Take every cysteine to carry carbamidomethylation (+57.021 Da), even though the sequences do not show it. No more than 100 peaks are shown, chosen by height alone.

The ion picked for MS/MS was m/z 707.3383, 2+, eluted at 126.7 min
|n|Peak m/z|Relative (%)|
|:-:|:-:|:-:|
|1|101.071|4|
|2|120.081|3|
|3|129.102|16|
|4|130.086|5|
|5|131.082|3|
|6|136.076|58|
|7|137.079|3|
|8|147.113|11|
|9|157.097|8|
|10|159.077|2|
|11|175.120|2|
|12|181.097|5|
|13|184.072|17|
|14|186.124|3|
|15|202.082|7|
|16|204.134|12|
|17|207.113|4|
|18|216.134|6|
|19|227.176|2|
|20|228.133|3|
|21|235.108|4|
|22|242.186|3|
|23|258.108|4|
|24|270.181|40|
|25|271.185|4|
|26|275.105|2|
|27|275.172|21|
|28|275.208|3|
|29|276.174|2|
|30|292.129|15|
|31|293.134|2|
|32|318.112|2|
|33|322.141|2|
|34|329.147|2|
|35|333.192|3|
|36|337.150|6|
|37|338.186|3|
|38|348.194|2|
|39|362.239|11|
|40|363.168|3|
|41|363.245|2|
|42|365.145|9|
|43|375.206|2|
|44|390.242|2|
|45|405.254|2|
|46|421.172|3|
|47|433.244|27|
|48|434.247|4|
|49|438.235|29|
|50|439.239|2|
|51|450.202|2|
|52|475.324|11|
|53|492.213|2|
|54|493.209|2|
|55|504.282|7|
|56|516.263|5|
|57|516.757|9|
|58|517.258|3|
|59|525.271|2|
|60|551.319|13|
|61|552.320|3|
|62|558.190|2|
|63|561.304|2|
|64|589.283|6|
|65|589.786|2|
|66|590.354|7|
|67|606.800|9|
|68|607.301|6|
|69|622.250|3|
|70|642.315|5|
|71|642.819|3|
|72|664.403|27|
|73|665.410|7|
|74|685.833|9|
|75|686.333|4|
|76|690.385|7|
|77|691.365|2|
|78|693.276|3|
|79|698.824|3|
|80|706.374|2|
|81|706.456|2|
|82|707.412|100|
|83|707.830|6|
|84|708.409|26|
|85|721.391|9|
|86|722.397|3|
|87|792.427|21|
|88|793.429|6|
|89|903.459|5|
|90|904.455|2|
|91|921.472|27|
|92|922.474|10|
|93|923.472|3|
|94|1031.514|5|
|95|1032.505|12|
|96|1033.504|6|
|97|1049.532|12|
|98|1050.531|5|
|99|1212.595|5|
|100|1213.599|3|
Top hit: (+43.01)-SAYQEAMDISKK 99%
Modified residues: carbamylation on the N-terminus | Precursor mass error: +1.0 ppm | Bonds covered: 11 of 11 | Protein: 14-3-3 protein sigma (SFN, P31947) | Protein positions: 149-160 | Organism: Homo sapiens | Observed mass: 1412.662 Da
Peak labels: 147.113 = y1 | 275.208 = y2 | 362.239 = y3 | 475.324 = y4 | 590.354 = y5 | 721.391 = y6 | 792.427 = y7 | 921.472 = y8 | 1049.532 = y9 | 525.271 = y9++ | 1212.595 = y10 | 606.800 = y10++ | 642.315 = y11++ | 202.082 = b2 | 365.145 = b3 | 493.209 = b4 | 622.250 = b5 | 693.276 = b6 | 129.102 = y1-H2O | 130.086 = y1-NH3 | 903.459 = y8-H2O | 1031.514 = y9-H2O | 1032.505 = y9-NH3 | 516.263 = y9-H2O++ | 516.757 = y9-NH3++ | 184.072 = b2-H2O | 337.150 = a3 | 698.824 = prec-NH3++ | 207.113 = int AY-CO | 216.134 = int SK | 235.108 = int AY | 258.108 = int QE | 292.129 = int YQ | 318.112 = int AMD | 329.147 = int QEA | 363.168 = int AYQ | 421.172 = int YQE | 492.213 = int AYQE | 101.071 = Q immonium | 136.076 = Y immonium | 137.079 = Y immonium 13C | 293.134 = int YQ 13C | 363.245 = y3 13C | 517.258 = y9-NH3++ 13C | 607.301 = y10++ 13C | 642.819 = y11++ 13C | 722.397 = y6 13C | 793.429 = y7 13C | 904.455 = y8-H2O 13C | 922.474 = y8 13C | 923.472 = y8 13C2 | 1033.504 = y9-NH3 13C | 1050.531 = y9 13C | 1213.599 = y10 13C

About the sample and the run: The sample analysed here came from Homo sapiens. The sample: material: cell line; strain: SNU119. The peptides result from digestion with trypsin. Which fragmentation method? HCD.